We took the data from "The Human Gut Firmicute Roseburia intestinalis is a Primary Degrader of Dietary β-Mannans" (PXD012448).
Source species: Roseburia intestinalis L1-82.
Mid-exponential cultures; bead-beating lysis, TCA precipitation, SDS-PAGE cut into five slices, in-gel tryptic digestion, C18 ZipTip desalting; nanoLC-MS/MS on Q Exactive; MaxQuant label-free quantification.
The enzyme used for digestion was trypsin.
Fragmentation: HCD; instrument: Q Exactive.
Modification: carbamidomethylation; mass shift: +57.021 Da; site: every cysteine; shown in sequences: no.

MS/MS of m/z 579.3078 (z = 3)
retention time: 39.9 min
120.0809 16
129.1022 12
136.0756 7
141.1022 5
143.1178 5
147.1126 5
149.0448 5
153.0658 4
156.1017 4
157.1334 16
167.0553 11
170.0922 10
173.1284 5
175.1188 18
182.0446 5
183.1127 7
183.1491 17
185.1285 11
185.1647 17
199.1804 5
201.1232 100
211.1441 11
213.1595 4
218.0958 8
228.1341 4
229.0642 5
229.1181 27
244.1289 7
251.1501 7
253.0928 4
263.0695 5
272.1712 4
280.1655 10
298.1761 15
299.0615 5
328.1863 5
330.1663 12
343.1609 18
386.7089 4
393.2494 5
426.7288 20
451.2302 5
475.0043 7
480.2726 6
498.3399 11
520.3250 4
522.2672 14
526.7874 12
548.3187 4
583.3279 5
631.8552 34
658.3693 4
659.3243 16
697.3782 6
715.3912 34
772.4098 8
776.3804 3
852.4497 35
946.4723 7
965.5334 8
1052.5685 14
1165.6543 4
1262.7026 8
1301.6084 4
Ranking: {"DLNMPLSIHGCPIIR": 0.99}
Modifications: only the fixed ones | Chemical formula: C75H126N22O21S2 | Calculated mass: 1734.8909 Da | Precursor mass error: +6.1 ppm | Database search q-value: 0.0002 | Protein's organism: Roseburia intestinalis | Residues the ladder does not order: D1-L2, P12-I14
Identified fragments:
175.1188  y1
498.3399  y4
658.3693  y5
715.3912  y6
852.4497  y7
426.7288  y7++
965.5334  y8
1052.5685  y9
526.7874  y9++
1165.6543  y10
583.3279  y10++
1262.7026  y11
631.8552  y11++
697.3782  y12++
229.1181  b2
343.1609  b3
201.1232  a2
183.1491  internal PL-CO
211.1441  internal PL
228.1341  internal LN
251.1501  internal IH
280.1655  internal PLS-H2O
298.1761  internal PLS
548.3187  internal PLSIH